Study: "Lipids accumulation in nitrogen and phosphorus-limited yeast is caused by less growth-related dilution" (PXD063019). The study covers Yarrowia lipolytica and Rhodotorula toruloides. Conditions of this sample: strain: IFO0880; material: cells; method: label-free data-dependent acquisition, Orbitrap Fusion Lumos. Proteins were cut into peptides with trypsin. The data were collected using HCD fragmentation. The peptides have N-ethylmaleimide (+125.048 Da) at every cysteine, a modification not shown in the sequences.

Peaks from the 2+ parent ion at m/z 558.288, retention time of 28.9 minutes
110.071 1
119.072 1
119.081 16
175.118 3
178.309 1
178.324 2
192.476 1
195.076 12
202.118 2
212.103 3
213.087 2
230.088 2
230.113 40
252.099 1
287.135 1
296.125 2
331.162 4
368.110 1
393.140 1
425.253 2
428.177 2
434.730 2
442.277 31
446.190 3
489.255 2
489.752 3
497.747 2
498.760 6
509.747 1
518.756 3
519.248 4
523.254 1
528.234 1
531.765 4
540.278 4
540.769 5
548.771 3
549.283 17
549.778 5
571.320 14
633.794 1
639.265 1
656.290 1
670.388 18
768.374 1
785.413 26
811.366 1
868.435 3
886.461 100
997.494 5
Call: TQTDVEPGIR, near certain
Chemical formula: C46H78N14O18
Intensity explained: 77%
Bonds covered: 6 of 9
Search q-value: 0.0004
Order not fixed by the main ion series: T1-Q2, P7-I9
Explained peaks: y1 = 175.118, a2 = 202.118, b2-H2O = 212.103, b2-NH3 = 213.087, b2 = 230.113, b3 = 331.162, y4-NH3 = 425.253, b4-H2O = 428.177, y8-H2O^2 = 434.730, y4 = 442.277, b4 = 446.190, y9-H2O^2 = 498.760, b5-NH3 = 528.234, precursor-H2O^2 = 549.283, precursor-NH3^2 = 549.778, y5 = 571.320, b6-H2O = 656.290, y6 = 670.388, y7 = 785.413, y8 = 886.461, y9-NH3 = 997.494